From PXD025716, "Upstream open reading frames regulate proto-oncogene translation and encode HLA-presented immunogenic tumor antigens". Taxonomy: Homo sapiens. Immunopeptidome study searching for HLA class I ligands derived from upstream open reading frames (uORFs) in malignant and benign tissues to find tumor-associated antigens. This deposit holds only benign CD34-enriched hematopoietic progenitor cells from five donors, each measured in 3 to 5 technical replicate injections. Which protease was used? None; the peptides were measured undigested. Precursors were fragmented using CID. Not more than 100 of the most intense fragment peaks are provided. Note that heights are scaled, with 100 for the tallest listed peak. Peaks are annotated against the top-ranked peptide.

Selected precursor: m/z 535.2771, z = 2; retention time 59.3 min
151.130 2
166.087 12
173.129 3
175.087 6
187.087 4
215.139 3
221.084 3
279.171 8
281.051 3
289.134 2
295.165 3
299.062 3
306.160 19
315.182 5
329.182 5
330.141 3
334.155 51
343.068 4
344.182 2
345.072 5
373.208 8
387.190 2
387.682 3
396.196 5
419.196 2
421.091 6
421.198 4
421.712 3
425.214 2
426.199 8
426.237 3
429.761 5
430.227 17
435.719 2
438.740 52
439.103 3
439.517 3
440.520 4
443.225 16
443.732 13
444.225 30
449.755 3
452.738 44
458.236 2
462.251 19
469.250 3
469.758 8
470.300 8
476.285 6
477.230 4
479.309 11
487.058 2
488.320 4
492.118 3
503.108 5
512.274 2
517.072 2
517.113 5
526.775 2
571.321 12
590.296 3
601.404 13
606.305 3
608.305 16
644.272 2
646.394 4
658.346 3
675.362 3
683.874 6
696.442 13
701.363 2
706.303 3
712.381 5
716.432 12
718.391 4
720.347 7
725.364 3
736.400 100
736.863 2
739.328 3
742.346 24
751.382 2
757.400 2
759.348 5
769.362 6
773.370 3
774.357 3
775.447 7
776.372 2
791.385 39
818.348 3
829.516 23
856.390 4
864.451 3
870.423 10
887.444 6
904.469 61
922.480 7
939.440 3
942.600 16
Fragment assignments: 166.087 -> y1, 279.171 -> y2, 306.160 -> a2, 315.182 -> int(WK), 330.141 -> int(SGNA), 334.155 -> b2, 387.190 -> b7-H2O^2+, 387.682 -> b7-NH3^2+, 396.196 -> b7^2+, 443.732 -> b8-H2O^2+, 444.225 -> b8-NH3^2+, 452.738 -> b8^2+, 462.251 -> b3, 590.296 -> y6-H2O, 606.305 -> b5, 608.305 -> y6, 718.391 -> y7-H2O, 720.347 -> b6, 736.400 -> y7, 773.370 -> b7-H2O, 774.357 -> b7-NH3, 791.385 -> b7, 887.444 -> b8-NH3, 904.469 -> b8, 922.480 -> y8
Candidate: FWKSGNALF
How sure: 0.99
Chemical formula: C53H72N12O12
Theoretical neutral mass: 1068.5393 Da
Mass error: +0.4 ppm
Share of listed intensity explained: 51%
Bonds covered: 7 of 8
Taxon: Homo sapiens
Observed mass: 1068.540 Da